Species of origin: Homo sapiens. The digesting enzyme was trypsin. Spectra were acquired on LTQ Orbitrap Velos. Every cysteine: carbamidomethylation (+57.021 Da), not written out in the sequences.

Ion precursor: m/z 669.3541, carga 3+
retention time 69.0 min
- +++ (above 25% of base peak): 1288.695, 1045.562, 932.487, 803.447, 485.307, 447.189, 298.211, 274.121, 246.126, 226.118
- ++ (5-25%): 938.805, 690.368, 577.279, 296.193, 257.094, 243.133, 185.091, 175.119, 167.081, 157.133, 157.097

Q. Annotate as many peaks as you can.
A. [(175.119, "y1"), (577.279, "y4"), (690.368, "y5"), (803.447, "y6"), (932.487, "y7"), (1045.562, "y8"), (1288.695, "y10"), (274.121, "b2"), (246.126, "a2"), (157.097, "internal PS-CO"), (167.081, "internal PS-H2O"), (185.091, "internal PS"), (243.133, "internal LE"), (447.189, "internal PSFD")]

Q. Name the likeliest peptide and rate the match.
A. LCLPSFDKLELLECIR
Confidence: near certain